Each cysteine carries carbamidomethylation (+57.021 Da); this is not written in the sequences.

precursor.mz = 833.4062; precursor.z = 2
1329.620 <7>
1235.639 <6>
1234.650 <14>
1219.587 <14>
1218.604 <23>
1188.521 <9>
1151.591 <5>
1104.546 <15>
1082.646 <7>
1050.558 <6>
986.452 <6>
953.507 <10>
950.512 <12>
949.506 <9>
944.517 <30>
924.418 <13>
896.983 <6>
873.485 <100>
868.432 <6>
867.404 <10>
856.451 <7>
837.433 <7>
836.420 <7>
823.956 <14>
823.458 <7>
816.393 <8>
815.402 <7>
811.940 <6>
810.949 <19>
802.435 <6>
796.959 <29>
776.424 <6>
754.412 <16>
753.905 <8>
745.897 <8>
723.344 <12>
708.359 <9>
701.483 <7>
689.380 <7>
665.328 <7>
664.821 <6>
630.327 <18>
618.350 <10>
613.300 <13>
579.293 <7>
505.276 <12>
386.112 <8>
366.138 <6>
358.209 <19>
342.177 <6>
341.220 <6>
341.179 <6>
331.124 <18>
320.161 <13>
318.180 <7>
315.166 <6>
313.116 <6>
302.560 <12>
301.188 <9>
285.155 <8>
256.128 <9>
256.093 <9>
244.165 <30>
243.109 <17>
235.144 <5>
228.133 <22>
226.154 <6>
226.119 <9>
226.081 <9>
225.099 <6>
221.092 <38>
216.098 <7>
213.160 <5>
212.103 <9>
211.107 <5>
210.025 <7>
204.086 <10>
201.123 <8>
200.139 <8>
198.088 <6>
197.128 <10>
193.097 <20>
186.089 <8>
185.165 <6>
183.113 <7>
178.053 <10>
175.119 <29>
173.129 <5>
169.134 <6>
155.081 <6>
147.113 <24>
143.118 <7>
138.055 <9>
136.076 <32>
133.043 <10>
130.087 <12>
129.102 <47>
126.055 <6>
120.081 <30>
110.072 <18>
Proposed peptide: GYVQNCAPGTLFNPK
Probability: 99%
Modified residues: only the fixed ones
Molecular formula: C74H112N20O22S
Calculated mass: 1664.7981 Da
Share of listed intensity explained: 45%
Bonds covered: 12 of 14
Observed mass: 1664.798 Da
Order taken from the database: G1-Y2, G9-T10
Identified fragments:
y8	873.485
y1-H2O	129.102
b2	221.092
immonium Y	136.076
immonium F	120.081
y2	244.165
y9	944.517
y1	147.113
y11	1218.604
a2	193.097
y3	358.209
internal PGTLFN	630.327
y10	1104.546
b3	320.161
y1-NH3	130.087
y4	505.276
y5	618.350
immonium C(cam)	133.043
internal APG	226.119
internal PGT	256.128
y12-NH3++	665.328
y12-NH3	1329.620
y8-NH3	856.451
y2-H2O	226.154
y3-NH3	341.179
y12-H2O++	664.821
y7	776.424
internal VQN	342.177

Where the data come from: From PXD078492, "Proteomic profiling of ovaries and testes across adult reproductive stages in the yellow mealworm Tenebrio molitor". The sample comes from Tenebrio molitor. Recorded for this sample: material: ovary; time: 1 days post-eclosion. Proteins were proteolysed with trypsin. Which instrument and fragmentation? Q Exactive HF and HCD.